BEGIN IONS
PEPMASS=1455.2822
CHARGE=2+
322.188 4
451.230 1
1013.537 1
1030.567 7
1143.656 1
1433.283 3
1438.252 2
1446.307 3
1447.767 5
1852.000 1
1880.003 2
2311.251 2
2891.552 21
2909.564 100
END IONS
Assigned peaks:
- 322.188: y2
- 451.230: y3
- 1030.567: y9
- 1143.656: y10
- 2311.251: y23
- 1880.003: b19
- 1013.537: y9-NH3
- 1852.000: a19
- 2909.564: parent
Rank 1: QTVNRGPGLGSTQGQTIALPAQGLIEFR
Match confidence: 60%
Other contenders: none
Precursor neutral mass: 2908.550 Da

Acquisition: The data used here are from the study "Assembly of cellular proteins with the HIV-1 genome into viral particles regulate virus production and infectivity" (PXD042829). Biological source: Homo sapiens. Conditions of this sample: strain: Jurkat Flp-In T-REx; material: GFP-trap immunoprecipitate from cell lysate. The protease here was trypsin. Source instrument: Q Exactive. Charge deconvolution was applied to those fragments whose charge was readable.